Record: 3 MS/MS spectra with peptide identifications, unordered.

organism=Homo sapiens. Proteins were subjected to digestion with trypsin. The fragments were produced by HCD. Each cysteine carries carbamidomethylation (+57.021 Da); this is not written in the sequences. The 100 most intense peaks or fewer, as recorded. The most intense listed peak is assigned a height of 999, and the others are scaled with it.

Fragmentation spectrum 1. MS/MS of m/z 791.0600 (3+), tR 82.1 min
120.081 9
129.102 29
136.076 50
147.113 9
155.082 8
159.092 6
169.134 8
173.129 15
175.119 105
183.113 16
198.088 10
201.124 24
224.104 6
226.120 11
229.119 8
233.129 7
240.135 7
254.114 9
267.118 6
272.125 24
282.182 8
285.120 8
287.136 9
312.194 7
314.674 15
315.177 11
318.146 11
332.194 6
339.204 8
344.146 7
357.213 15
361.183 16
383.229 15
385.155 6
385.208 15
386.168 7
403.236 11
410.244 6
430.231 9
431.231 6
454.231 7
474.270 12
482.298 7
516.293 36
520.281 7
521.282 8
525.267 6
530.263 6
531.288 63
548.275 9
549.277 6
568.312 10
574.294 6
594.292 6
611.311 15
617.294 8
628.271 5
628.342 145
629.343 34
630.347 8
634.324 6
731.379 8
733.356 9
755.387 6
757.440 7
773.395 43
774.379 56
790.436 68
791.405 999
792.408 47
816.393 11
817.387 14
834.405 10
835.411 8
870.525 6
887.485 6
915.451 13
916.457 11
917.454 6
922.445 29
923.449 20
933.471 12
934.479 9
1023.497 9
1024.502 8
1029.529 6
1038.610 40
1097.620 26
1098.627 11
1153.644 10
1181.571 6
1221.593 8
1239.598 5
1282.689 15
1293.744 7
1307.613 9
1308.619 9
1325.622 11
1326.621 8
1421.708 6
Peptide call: [Acetyl]-KDLYANTVLSGGSTMYPGIADR [90%]
Intensity explained: 30%
Residues the ladder does not order: K1-S13, M15-Y16, A20-D21
Interpreted peaks:
136.08	imm(Y)
155.08	int(PG)
173.13	int(TV-CO)
175.12	y1
183.11	int(TV-H2O)
201.12	int(TV)
229.12	int(DL)
287.14	int(ANT)
314.67	y6 2+
315.18	y6 2+ isotope
318.15	int(YPG)
339.20	int(PGIA)
357.21	int(VLSG)
361.18	y3
431.23	int(YPGI)
454.23	int(PGIAD)
474.27	y4
531.29	y5
611.31	y6-NH3
628.34	y6
629.34	y6 isotope
630.35	y6 2nd isotope
773.40	y7-H2O
774.38	y7-NH3
922.45	y8
923.45	y8 isotope
1023.50	y9
1024.50	y9 isotope

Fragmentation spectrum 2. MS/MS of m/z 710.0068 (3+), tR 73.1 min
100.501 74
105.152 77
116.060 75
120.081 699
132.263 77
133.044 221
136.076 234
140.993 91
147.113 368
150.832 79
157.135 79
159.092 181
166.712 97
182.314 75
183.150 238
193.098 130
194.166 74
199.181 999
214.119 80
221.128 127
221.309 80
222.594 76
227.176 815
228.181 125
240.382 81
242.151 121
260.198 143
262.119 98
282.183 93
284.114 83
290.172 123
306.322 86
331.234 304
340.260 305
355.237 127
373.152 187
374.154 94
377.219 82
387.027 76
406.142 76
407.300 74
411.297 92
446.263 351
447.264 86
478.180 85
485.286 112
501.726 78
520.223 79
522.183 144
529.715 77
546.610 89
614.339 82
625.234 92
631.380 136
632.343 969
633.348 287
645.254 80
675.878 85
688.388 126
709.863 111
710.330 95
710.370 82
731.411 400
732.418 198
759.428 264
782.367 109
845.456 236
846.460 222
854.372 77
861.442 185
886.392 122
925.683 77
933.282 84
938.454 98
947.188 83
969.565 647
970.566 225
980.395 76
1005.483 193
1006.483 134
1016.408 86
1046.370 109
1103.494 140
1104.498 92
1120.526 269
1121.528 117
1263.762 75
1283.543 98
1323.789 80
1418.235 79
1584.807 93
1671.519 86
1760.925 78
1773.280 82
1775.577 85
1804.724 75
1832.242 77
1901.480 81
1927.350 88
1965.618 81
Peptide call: LLLAGYDDFN[Deamidated]CNVWDALK [98%]
Intensity explained: 54%
Residues the ladder does not order: G5-Y6, F9-N10
Interpreted peaks:
120.08	imm(F)
133.04	imm(C(cam))
136.08	imm(Y)
147.11	y1
159.09	imm(W)
199.18	a2
214.12	int(NV)
227.18	b2
228.18	b2 isotope
242.15	int(LAG)
260.20	y2
331.23	y3
340.26	b3
355.24	int(LLAG)
373.15	int(WDA)
374.15	int(WDA) isotope
411.30	b4
446.26	y4
447.26	y4 isotope
631.38	b6
632.34	y5
633.35	y5 isotope
731.41	y6
732.42	y6 isotope
845.46	y7
846.46	y7 isotope
861.44	b8
1005.48	y8
1006.48	y8 isotope
1103.49	y9-NH3
1104.50	y9-NH3 isotope

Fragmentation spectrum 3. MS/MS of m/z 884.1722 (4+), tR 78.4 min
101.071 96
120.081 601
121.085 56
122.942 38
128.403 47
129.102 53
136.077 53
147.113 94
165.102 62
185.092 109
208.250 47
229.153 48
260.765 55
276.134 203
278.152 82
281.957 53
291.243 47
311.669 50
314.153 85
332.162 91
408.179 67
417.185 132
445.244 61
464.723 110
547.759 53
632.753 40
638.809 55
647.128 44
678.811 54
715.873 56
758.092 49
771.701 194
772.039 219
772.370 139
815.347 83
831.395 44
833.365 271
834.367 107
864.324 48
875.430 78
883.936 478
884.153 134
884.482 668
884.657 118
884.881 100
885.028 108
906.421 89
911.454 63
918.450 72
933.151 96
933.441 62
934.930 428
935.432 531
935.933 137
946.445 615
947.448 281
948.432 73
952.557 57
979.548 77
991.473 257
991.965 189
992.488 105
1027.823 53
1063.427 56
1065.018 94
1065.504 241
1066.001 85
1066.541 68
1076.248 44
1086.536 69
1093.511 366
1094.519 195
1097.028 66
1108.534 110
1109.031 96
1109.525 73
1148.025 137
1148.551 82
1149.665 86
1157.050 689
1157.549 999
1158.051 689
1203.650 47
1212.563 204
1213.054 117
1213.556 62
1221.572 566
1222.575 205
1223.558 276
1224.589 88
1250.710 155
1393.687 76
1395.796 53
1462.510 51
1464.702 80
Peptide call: [Acetyl]-FRCPETLFQPSFIGMESAGIHETTYNSIMK [99%]
Intensity explained: 69%
Residues the ladder does not order: F1-T6, M15-S17, G19-I20, E22-I28
Interpreted peaks:
101.07	imm(Q)
120.08	imm(F)
121.09	imm(F) isotope
129.10	y1-H2O
136.08	imm(Y)
147.11	y1
185.09	int(PS)
276.13	int(FQ)
278.15	y2
332.16	int(PSF)
408.18	b6-H2O 2+
417.19	b6 2+
445.24	int(PSFI)
464.72	b7-H2O 2+
771.70	y21 3+
772.04	y21 3+ isotope
772.37	y21 3+ 2nd isotope
815.35	b6-H2O
833.37	b6
834.37	b6 isotope
906.42	y16 2+
918.45	b15-H2O 2+
934.93	y17 2+
935.43	y17 2+ isotope
935.93	y17 2+ 2nd isotope
946.45	b7
947.45	b7 isotope
991.47	y18 2+
1065.02	y19 2+
1093.51	b8
1094.52	b8 isotope
1108.53	y20 2+
1109.03	y20 2+ isotope
1109.53	y20 2+ 2nd isotope
1148.03	y21-H2O 2+
1148.55	y21-NH3 2+
1157.05	y21 2+
1157.55	y21 2+ isotope
1158.05	y21 2+ 2nd isotope
1212.56	y22-NH3 2+
1221.57	b9
1222.58	b9 isotope
1223.56	y10
1224.59	b21 2+
1393.69	y12
1464.70	y13